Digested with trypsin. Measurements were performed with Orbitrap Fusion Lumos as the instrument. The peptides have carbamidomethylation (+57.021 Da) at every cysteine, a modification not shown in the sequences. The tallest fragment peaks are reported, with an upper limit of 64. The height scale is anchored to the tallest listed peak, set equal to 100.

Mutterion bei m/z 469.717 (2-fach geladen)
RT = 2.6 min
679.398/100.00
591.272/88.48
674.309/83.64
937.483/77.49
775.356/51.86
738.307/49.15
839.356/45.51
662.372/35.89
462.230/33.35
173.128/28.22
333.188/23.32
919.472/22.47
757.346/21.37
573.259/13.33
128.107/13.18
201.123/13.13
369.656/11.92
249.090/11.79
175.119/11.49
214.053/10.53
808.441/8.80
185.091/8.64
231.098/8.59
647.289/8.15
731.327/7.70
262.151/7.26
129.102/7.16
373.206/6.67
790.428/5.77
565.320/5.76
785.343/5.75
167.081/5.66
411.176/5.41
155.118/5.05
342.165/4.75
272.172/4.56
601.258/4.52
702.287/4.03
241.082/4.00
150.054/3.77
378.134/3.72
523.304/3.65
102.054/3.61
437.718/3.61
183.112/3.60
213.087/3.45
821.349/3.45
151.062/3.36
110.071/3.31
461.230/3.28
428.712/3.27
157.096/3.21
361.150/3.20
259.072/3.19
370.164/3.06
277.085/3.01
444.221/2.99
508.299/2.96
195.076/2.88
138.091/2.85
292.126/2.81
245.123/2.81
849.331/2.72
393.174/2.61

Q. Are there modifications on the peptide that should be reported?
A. Yes, this peptide has oxidation on M3.

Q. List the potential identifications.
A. VTM(ox)EEASR, 99%

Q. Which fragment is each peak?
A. y1 +R = 175.119, y2 +S = 262.151, y3 +A = 333.188, y4 +E = 462.230, y5 +E = 591.272, y6 +M(ox) = 738.307, y6²⁺ = 369.656, y7 +T = 839.356, b2 +VT = 201.123, y2-NH3 = 245.123, y4-H2O = 444.221, y5-H2O = 573.259, y6-CH4SO = 674.309, y7-CH4SO = 775.356, y7-H2O = 821.349, y7-H2O²⁺ = 411.176, b2-H2O = 183.112, a2 = 173.128, p-CH4SO²⁺ = 437.718, int(TM(ox)E) = 378.134, imm E = 102.054